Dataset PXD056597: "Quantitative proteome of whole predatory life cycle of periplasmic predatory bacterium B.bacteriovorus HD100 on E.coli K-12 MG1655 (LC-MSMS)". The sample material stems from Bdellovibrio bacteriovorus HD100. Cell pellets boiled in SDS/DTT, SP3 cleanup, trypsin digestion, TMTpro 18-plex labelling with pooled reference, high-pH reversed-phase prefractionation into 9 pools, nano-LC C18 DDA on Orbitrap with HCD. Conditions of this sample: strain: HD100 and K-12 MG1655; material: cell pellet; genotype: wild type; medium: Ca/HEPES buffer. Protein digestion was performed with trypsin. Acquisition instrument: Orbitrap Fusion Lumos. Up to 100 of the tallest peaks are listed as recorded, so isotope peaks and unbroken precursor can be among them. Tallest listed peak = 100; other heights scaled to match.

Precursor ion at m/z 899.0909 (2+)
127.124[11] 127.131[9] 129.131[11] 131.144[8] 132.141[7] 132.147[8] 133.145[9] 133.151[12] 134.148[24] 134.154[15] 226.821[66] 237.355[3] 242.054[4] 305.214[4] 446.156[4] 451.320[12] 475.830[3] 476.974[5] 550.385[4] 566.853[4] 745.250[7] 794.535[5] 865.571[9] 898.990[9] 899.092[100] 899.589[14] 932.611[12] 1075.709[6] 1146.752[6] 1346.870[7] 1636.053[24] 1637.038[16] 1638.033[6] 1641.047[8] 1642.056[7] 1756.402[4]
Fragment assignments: 127.124 = reporter ion, 127.131 = reporter ion, 129.131 = reporter ion, 131.144 = reporter ion, 132.141 = reporter ion, 132.147 = reporter ion, 133.145 = reporter ion, 133.151 = reporter ion, 134.148 = reporter ion, 134.154 = reporter ion, 305.214 = cleaved tag, 451.320 = y1, 550.385 = y2, 794.535 = b2, 865.571 = b3, 899.092 = precursor^2, 899.589 = precursor^2 13C, 932.611 = y6, 1075.709 = b5, 1146.752 = b6, 1346.870 = b8
Interpretation: (tmtpro)-GK(tmtpro)APLATVK(tmtpro) (confident, 99%)
Chemical formula: C64[13C]21H148N14[15N]6O20; Theoretical neutral mass: 1796.1705 Da; Error: -1.8 ppm; Intensity explained: 63%; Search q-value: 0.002; Protein match: Trigger factor (tig, Q6MH01); Measured neutral mass: 1796.167 Da; Residues the ladder does not order: G1-K2, P4-L5